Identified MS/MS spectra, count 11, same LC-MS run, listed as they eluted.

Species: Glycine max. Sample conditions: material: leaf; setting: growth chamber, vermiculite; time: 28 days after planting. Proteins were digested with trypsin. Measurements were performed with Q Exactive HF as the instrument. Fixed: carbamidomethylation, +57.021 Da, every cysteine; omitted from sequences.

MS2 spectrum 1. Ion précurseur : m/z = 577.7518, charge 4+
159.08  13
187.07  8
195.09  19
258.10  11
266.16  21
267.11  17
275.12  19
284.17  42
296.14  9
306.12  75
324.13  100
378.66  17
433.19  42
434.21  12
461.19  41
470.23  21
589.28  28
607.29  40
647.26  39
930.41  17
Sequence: GEHHGEHSSEYKGEHHGEHK
Assignment confidence: 0.90
Alternative assignments: none
Precursor mass error: -0.9 ppm | Neutral mass: 2306.978 Da
Peak assignments:
159.08  13 (a(2))
187.07  8 (b(2))
195.09  19 (internal HG)
258.10  11 (unknown)
266.16  21 (y(2)-H2O)
267.11  17 (internal EH)
275.12  19 (internal HH)
284.17  42 (y(2))
296.14  9 (a(3))
306.12  75 (b(3)-H2O)
324.13  100 (b(3))
378.66  17 (unknown)
433.19  42 (a(4))
434.21  12 (unknown)
461.19  41 (b(4))
470.23  21 (y(4))
589.28  28 (y(5)-H2O)
607.29  40 (y(5))
647.26  39 (b(6))
930.41  17 (y(8))

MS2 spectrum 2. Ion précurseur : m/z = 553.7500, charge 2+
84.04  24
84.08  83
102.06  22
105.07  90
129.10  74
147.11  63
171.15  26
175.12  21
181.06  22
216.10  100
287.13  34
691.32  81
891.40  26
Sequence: SQAEPSSDSAK
Assignment confidence: 0.90
Alternative assignments: none
Precursor mass error: -3.0 ppm | Neutral mass: 1105.485 Da
Peak assignments:
84.04  24 (immonium E-H2O)
84.08  83 (immonium K-NH3)
102.06  22 (immonium E)
105.07  90 (unknown)
129.10  74 (y(1)-H2O)
147.11  63 (y(1))
171.15  26 (unknown)
175.12  21 (unknown)
181.06  22 (unknown)
216.10  100 (b(2))
287.13  34 (b(3))
691.32  81 (y(7))
891.40  26 (y(9))

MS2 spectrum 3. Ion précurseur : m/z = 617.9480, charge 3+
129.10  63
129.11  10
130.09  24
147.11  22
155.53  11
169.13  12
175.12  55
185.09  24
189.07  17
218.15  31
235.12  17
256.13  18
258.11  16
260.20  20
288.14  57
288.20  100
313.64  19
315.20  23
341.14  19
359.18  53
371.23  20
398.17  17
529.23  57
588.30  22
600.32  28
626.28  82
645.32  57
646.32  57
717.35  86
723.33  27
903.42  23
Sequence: TPQSDPPPEEEGPQDTK
Assignment confidence: 0.90
Alternative assignments: none
Precursor mass error: +2.8 ppm | Taxon: Glycine max | Neutral mass: 1850.822 Da
Peak assignments:
129.10  63 (y(1)-H2O)
129.11  10 (unknown)
130.09  24 (y(1)-NH3)
147.11  22 (y(1))
155.53  11 (unknown)
169.13  12 (unknown)
175.12  55 (unknown)
185.09  24 (unknown)
189.07  17 (unknown)
218.15  31 (unknown)
235.12  17 (unknown)
256.13  18 (unknown)
258.11  16 (unknown)
260.20  20 (unknown)
288.14  57 (unknown)
288.20  100 (unknown)
313.64  19 (unknown)
315.20  23 (unknown)
341.14  19 (internal PQD)
359.18  53 (unknown)
371.23  20 (unknown)
398.17  17 (internal GPQD)
529.23  57 (b(5))
588.30  22 (y(5))
600.32  28 (unknown)
626.28  82 (b(6))
645.32  57 (y(6))
646.32  57 (unknown)
717.35  86 (unknown)
723.33  27 (b(7))
903.42  23 (y(8))

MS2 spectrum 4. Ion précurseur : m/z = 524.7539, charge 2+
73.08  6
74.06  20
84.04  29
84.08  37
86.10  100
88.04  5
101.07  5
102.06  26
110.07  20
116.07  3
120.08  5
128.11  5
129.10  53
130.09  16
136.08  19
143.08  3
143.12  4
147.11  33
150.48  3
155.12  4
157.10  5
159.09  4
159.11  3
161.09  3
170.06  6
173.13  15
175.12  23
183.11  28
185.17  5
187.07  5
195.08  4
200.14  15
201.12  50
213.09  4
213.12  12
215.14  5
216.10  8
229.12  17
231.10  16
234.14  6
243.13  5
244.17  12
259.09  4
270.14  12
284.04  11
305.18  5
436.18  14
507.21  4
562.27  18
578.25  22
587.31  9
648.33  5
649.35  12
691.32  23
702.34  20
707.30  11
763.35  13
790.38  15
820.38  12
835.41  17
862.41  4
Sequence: EVLEAACEK
Assignment confidence: 0.98
Alternative assignments: none
Precursor mass error: +2.5 ppm | Taxon: Glycine max | Neutral mass: 1047.493 Da
Peak assignments:
73.08  6 (unknown)
74.06  20 (unknown)
84.04  29 (immonium E-H2O)
84.08  37 (immonium K-NH3)
86.10  100 (immonium L/I)
88.04  5 (unknown)
101.07  5 (unknown)
102.06  26 (a(1))
110.07  20 (unknown)
116.07  3 (unknown)
120.08  5 (unknown)
128.11  5 (unknown)
129.10  53 (y(1)-H2O)
130.09  16 (y(1)-NH3)
136.08  19 (unknown)
143.08  3 (unknown)
143.12  4 (unknown)
147.11  33 (y(1))
150.48  3 (unknown)
155.12  4 (unknown)
157.10  5 (unknown)
159.09  4 (unknown)
159.11  3 (unknown)
161.09  3 (unknown)
170.06  6 (unknown)
173.13  15 (unknown)
175.12  23 (unknown)
183.11  28 (unknown)
185.17  5 (unknown)
187.07  5 (unknown)
195.08  4 (unknown)
200.14  15 (unknown)
201.12  50 (a(2))
213.09  4 (unknown)
213.12  12 (unknown)
215.14  5 (unknown)
216.10  8 (unknown)
229.12  17 (b(2))
231.10  16 (unknown)
234.14  6 (unknown)
243.13  5 (unknown)
244.17  12 (unknown)
259.09  4 (unknown)
270.14  12 (unknown)
284.04  11 (unknown)
305.18  5 (unknown)
436.18  14 (y(3))
507.21  4 (y(4))
562.27  18 (unknown)
578.25  22 (unknown)
587.31  9 (unknown)
648.33  5 (unknown)
649.35  12 (unknown)
691.32  23 (unknown)
702.34  20 (unknown)
707.30  11 (y(6))
763.35  13 (unknown)
790.38  15 (unknown)
820.38  12 (y(7))
835.41  17 (unknown)
862.41  4 (unknown)

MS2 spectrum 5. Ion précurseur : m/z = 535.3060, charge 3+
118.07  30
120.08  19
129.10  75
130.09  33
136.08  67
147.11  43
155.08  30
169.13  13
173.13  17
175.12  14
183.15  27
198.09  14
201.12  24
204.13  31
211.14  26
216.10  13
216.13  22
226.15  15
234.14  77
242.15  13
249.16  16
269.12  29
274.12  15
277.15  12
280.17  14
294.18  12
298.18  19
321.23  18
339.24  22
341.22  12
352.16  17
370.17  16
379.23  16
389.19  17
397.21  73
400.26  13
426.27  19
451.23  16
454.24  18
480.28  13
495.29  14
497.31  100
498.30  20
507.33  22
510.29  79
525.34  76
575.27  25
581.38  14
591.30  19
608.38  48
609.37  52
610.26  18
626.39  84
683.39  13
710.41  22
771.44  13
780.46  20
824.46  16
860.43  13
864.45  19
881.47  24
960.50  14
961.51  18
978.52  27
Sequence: KPLSVTPGNTVLYSK
Assignment confidence: 0.99
Alternative assignments: none
Precursor mass error: -1.2 ppm | Neutral mass: 1602.896 Da
Peak assignments:
118.07  30 (unknown)
120.08  19 (unknown)
129.10  75 (y(1)-H2O)
130.09  33 (y(1)-NH3)
136.08  67 (immonium Y)
147.11  43 (y(1))
155.08  30 (internal PG)
169.13  13 (unknown)
173.13  17 (internal LS-CO)
175.12  14 (unknown)
183.15  27 (internal PL-CO)
198.09  14 (internal NT-H2O)
201.12  24 (internal LS)
204.13  31 (unknown)
211.14  26 (internal PL)
216.10  13 (internal NT)
216.13  22 (y(2)-H2O)
226.15  15 (b(2))
234.14  77 (y(2))
242.15  13 (unknown)
249.16  16 (internal LY-CO)
269.12  29 (internal PGN)
274.12  15 (unknown)
277.15  12 (internal LY)
280.17  14 (internal PLS-H2O)
294.18  12 (unknown)
298.18  19 (internal PLS)
321.23  18 (b(3)-H2O)
339.24  22 (b(3))
341.22  12 (unknown)
352.16  17 (unknown)
370.17  16 (internal TPGN)
379.23  16 (unknown)
389.19  17 (unknown)
397.21  73 (y(3))
400.26  13 (unknown)
426.27  19 (b(4))
451.23  16 (unknown)
454.24  18 (unknown)
480.28  13 (unknown)
495.29  14 (unknown)
497.31  100 (unknown)
498.30  20 (unknown)
507.33  22 (b(5)-H2O)
510.29  79 (y(4))
525.34  76 (b(5))
575.27  25 (unknown)
581.38  14 (unknown)
591.30  19 (unknown)
608.38  48 (b(6)-H2O)
609.37  52 (y(5))
610.26  18 (unknown)
626.39  84 (b(6))
683.39  13 (unknown)
710.41  22 (y(6))
771.44  13 (unknown)
780.46  20 (b(8))
824.46  16 (y(7))
860.43  13 (unknown)
864.45  19 (y(8)-NH3)
881.47  24 (y(8))
960.50  14 (unknown)
961.51  18 (y(9)-NH3)
978.52  27 (y(9))

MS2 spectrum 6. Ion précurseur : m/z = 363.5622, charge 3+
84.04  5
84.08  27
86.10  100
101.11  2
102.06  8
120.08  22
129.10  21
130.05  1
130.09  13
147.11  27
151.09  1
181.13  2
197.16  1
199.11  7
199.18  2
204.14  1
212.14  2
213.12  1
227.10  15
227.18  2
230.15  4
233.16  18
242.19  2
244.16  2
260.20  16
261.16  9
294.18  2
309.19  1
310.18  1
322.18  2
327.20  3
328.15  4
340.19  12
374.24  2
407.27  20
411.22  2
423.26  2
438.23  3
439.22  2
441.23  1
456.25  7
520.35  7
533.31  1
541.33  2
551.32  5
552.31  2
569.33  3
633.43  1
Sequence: KTPELIFLK
Assignment confidence: 0.99
Alternative assignments: none
Precursor mass error: +0.6 ppm | Taxon: Glycine max | Neutral mass: 1087.665 Da
Peak assignments:
84.04  5 (immonium E-H2O)
84.08  27 (immonium K-NH3)
86.10  100 (immonium L/I)
101.11  2 (a(1))
102.06  8 (immonium E)
120.08  22 (immonium F)
129.10  21 (y(1)-H2O)
130.05  1 (unknown)
130.09  13 (y(1)-NH3)
147.11  27 (y(1))
151.09  1 (unknown)
181.13  2 (unknown)
197.16  1 (unknown)
199.11  7 (internal TP)
199.18  2 (internal LI-CO)
204.14  1 (y(3)(2+))
212.14  2 (b(2)-H2O)
213.12  1 (b(2)-NH3)
227.10  15 (internal PE)
227.18  2 (internal LI)
230.15  4 (b(2))
233.16  18 (internal IF-CO)
242.19  2 (y(2)-H2O)
244.16  2 (unknown)
260.20  16 (y(2))
261.16  9 (internal IF)
294.18  2 (unknown)
309.19  1 (b(3)-H2O)
310.18  1 (b(3)-NH3)
322.18  2 (internal PEL-H2O)
327.20  3 (b(3))
328.15  4 (internal TPE)
340.19  12 (internal PEL)
374.24  2 (internal LIF)
407.27  20 (y(3))
411.22  2 (unknown)
423.26  2 (unknown)
438.23  3 (b(4)-H2O)
439.22  2 (unknown)
441.23  1 (internal TPEL)
456.25  7 (b(4))
520.35  7 (y(4))
533.31  1 (unknown)
541.33  2 (a(5))
551.32  5 (b(5)-H2O)
552.31  2 (unknown)
569.33  3 (b(5))
633.43  1 (y(5))

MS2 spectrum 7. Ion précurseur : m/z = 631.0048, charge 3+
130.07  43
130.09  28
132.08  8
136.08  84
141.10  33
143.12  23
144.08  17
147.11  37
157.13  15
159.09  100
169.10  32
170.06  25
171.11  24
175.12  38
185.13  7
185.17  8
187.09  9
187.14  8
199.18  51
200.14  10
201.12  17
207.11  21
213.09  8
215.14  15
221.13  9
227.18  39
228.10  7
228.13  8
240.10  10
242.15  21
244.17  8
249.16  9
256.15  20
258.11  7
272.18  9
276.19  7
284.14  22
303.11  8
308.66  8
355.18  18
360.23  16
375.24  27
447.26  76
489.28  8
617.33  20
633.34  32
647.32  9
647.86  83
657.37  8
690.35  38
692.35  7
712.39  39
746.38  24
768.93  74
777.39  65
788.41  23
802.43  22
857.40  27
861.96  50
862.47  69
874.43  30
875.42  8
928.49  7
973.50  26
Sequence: LLLYGNMLVQEQENVK
Assignment confidence: 0.99
Alternative assignments: none
Precursor mass error: +0.3 ppm | Taxon: Glycine max | Neutral mass: 1889.993 Da
Peak assignments:
130.07  43 (unknown)
130.09  28 (y(1)-NH3)
132.08  8 (unknown)
136.08  84 (immonium Y)
141.10  33 (unknown)
143.12  23 (unknown)
144.08  17 (unknown)
147.11  37 (y(1))
157.13  15 (unknown)
159.09  100 (unknown)
169.10  32 (unknown)
170.06  25 (unknown)
171.11  24 (unknown)
175.12  38 (unknown)
185.13  7 (unknown)
185.17  8 (unknown)
187.09  9 (unknown)
187.14  8 (unknown)
199.18  51 (a(2))
200.14  10 (unknown)
201.12  17 (unknown)
207.11  21 (unknown)
213.09  8 (unknown)
215.14  15 (unknown)
221.13  9 (unknown)
227.18  39 (b(2))
228.10  7 (unknown)
228.13  8 (unknown)
240.10  10 (unknown)
242.15  21 (unknown)
244.17  8 (unknown)
249.16  9 (unknown)
256.15  20 (unknown)
258.11  7 (unknown)
272.18  9 (unknown)
276.19  7 (unknown)
284.14  22 (unknown)
303.11  8 (unknown)
308.66  8 (unknown)
355.18  18 (unknown)
360.23  16 (y(3))
375.24  27 (unknown)
447.26  76 (unknown)
489.28  8 (y(4))
617.33  20 (y(5))
633.34  32 (unknown)
647.32  9 (unknown)
647.86  83 (unknown)
657.37  8 (b(6)-NH3)
690.35  38 (unknown)
692.35  7 (unknown)
712.39  39 (unknown)
746.38  24 (y(6))
768.93  74 (unknown)
777.39  65 (unknown)
788.41  23 (b(7)-NH3)
802.43  22 (unknown)
857.40  27 (y(7)-NH3)
861.96  50 (unknown)
862.47  69 (unknown)
874.43  30 (y(7))
875.42  8 (unknown)
928.49  7 (unknown)
973.50  26 (y(8))

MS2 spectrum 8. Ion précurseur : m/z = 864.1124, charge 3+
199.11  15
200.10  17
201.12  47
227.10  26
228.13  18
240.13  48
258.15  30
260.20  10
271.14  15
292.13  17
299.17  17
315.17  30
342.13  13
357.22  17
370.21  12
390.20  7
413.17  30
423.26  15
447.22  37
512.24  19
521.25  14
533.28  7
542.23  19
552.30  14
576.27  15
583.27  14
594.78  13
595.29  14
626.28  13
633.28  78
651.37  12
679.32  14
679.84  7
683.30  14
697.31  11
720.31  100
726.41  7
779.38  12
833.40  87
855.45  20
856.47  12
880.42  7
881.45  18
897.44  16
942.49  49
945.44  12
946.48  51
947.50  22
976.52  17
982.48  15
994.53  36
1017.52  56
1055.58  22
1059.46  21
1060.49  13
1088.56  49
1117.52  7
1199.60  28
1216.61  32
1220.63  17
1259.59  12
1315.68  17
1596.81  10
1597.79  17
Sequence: GTVVVGGSHSIPEWEISGFVEYIK
Assignment confidence: 0.99
Alternative assignments: none
Precursor mass error: +1.5 ppm | Taxon: Glycine max | Neutral mass: 2589.315 Da
Peak assignments:
199.11  15 (unknown)
200.10  17 (unknown)
201.12  47 (unknown)
227.10  26 (unknown)
228.13  18 (unknown)
240.13  48 (b(3)-H2O)
258.15  30 (b(3))
260.20  10 (y(2))
271.14  15 (unknown)
292.13  17 (internal SGF)
299.17  17 (unknown)
315.17  30 (unknown)
342.13  13 (unknown)
357.22  17 (b(4))
370.21  12 (unknown)
390.20  7 (unknown)
413.17  30 (unknown)
423.26  15 (y(3))
447.22  37 (unknown)
512.24  19 (unknown)
521.25  14 (unknown)
533.28  7 (unknown)
542.23  19 (internal PEWE)
552.30  14 (y(4))
576.27  15 (unknown)
583.27  14 (unknown)
594.78  13 (unknown)
595.29  14 (unknown)
626.28  13 (unknown)
633.28  78 (unknown)
651.37  12 (y(5))
679.32  14 (unknown)
679.84  7 (unknown)
683.30  14 (unknown)
697.31  11 (unknown)
720.31  100 (unknown)
726.41  7 (unknown)
779.38  12 (unknown)
833.40  87 (unknown)
855.45  20 (y(7))
856.47  12 (unknown)
880.42  7 (unknown)
881.45  18 (b(10))
897.44  16 (unknown)
942.49  49 (y(8))
945.44  12 (unknown)
946.48  51 (unknown)
947.50  22 (unknown)
976.52  17 (b(11)-H2O)
982.48  15 (unknown)
994.53  36 (b(11))
1017.52  56 (unknown)
1055.58  22 (y(9))
1059.46  21 (unknown)
1060.49  13 (unknown)
1088.56  49 (unknown)
1117.52  7 (unknown)
1199.60  28 (unknown)
1216.61  32 (y(22)(2+))
1220.63  17 (b(13))
1259.59  12 (unknown)
1315.68  17 (unknown)
1596.81  10 (y(13))
1597.79  17 (unknown)

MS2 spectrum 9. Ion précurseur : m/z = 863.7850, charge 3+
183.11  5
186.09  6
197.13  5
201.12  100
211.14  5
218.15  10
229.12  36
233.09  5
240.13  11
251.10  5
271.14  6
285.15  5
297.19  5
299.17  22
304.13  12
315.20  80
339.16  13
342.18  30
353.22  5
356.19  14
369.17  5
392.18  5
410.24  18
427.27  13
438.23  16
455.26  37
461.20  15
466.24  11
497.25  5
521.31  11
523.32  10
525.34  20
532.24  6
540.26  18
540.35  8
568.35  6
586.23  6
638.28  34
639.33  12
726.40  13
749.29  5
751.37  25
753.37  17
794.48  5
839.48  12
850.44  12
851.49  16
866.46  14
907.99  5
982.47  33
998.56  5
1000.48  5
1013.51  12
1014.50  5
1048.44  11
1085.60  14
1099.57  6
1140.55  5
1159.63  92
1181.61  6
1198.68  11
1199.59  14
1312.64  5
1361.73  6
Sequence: DIYSALNAVSGHYISFGPTAPIPAK
Assignment confidence: 0.90
Alternative assignments: none
Precursor mass error: +2.2 ppm | Taxon: Glycine max | Neutral mass: 2588.333 Da
Peak assignments:
183.11  5 (unknown)
186.09  6 (unknown)
197.13  5 (unknown)
201.12  100 (a(2))
211.14  5 (unknown)
218.15  10 (y(2))
229.12  36 (b(2))
233.09  5 (unknown)
240.13  11 (unknown)
251.10  5 (unknown)
271.14  6 (unknown)
285.15  5 (internal NAV)
297.19  5 (y(3)-H2O)
299.17  22 (internal ALN)
304.13  12 (unknown)
315.20  80 (y(3))
339.16  13 (unknown)
342.18  30 (unknown)
353.22  5 (unknown)
356.19  14 (unknown)
369.17  5 (unknown)
392.18  5 (b(3))
410.24  18 (unknown)
427.27  13 (unknown)
438.23  16 (unknown)
455.26  37 (unknown)
461.20  15 (b(4)-H2O)
466.24  11 (unknown)
497.25  5 (unknown)
521.31  11 (unknown)
523.32  10 (unknown)
525.34  20 (y(5))
532.24  6 (b(5)-H2O)
540.26  18 (unknown)
540.35  8 (unknown)
568.35  6 (unknown)
586.23  6 (unknown)
638.28  34 (unknown)
639.33  12 (unknown)
726.40  13 (unknown)
749.29  5 (unknown)
751.37  25 (unknown)
753.37  17 (unknown)
794.48  5 (y(8))
839.48  12 (unknown)
850.44  12 (unknown)
851.49  16 (y(9))
866.46  14 (unknown)
907.99  5 (unknown)
982.47  33 (unknown)
998.56  5 (y(10))
1000.48  5 (unknown)
1013.51  12 (unknown)
1014.50  5 (unknown)
1048.44  11 (unknown)
1085.60  14 (y(11))
1099.57  6 (y(22)(2+))
1140.55  5 (unknown)
1159.63  92 (unknown)
1181.61  6 (unknown)
1198.68  11 (y(12))
1199.59  14 (unknown)
1312.64  5 (unknown)
1361.73  6 (y(13))

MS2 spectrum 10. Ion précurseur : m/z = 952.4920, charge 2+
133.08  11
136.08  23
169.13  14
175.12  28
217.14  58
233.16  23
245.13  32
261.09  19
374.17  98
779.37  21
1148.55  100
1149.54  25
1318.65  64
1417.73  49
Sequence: IMELVGLGYTGWFVYR
Assignment confidence: 0.90
Alternative assignments: none
Precursor mass error: -0.4 ppm | Neutral mass: 1902.969 Da
Peak assignments:
133.08  11 (unknown)
136.08  23 (immonium Y)
169.13  14 (unknown)
175.12  28 (y(1))
217.14  58 (a(2))
233.16  23 (unknown)
245.13  32 (b(2))
261.09  19 (internal ME)
374.17  98 (b(3))
779.37  21 (unknown)
1148.55  100 (y(9))
1149.54  25 (unknown)
1318.65  64 (y(11))
1417.73  49 (y(12))

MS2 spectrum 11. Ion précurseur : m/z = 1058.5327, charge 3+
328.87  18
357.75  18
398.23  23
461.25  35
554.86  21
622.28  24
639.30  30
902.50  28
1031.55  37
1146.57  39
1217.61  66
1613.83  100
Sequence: QGNPLEPGVGYYVWPLWADEGGLTLGQTR
Assignment confidence: 0.90
Alternative assignments: none
Precursor mass error: +4.6 ppm | Taxon: Glycine max | Neutral mass: 3172.576 Da
Peak assignments:
328.87  18 (unknown)
357.75  18 (unknown)
398.23  23 (unknown)
461.25  35 (y(4))
554.86  21 (unknown)
622.28  24 (b(6)-NH3)
639.30  30 (b(6))
902.50  28 (y(9))
1031.55  37 (y(10))
1146.57  39 (y(11))
1217.61  66 (y(12))
1613.83  100 (y(15))